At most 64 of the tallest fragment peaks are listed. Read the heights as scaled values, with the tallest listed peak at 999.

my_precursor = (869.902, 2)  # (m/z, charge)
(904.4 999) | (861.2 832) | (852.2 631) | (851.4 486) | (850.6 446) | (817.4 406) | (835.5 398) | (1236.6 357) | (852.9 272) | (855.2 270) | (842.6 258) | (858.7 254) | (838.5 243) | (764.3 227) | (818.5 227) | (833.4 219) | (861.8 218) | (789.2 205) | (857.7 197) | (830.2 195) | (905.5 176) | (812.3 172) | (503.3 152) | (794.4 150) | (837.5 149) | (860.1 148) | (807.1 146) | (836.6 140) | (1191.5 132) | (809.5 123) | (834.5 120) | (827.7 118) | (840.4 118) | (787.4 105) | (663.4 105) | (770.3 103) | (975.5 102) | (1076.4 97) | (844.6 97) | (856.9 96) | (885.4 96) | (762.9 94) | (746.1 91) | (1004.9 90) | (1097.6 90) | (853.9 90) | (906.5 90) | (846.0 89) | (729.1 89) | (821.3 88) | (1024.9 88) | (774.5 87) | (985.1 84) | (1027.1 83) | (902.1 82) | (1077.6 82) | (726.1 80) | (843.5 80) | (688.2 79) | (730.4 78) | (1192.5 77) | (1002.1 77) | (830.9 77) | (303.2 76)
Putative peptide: TLDAFDTAPSNMQEAK (90%)
Mods: none; Elemental formula: C73H115N19O28S; Source protein: Uncharacterized protein (KP509_34G055000, A0A8T2QK62); Organism: Ceratopteris richardii; Neutral mass: 1737.789 Da
Annotated peaks:
663.4 b_6+
762.9 y_14++
764.3 b_7+
817.4 b_8-H2O+
818.5 b_8-H2O+ M+1
835.5 b_8+
836.6 b_8+ M+1
861.2 parent-H2O++
904.4 y_8+
905.5 y_8+ M+1
975.5 y_9+
1076.4 y_10+
1077.6 y_10+ M+1
1191.5 y_11+
1192.5 y_11+ M+1

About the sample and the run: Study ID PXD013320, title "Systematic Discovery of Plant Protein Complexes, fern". The sample is from Ceratopteris richardii. Conditions of this sample: run type: fraction series; material: frond extract; extract: native extract, size exclusion chromatography. Protease used: trypsin. Instrument: Orbitrap Fusion. Expect fragment mass errors of up to 0.5 m/z.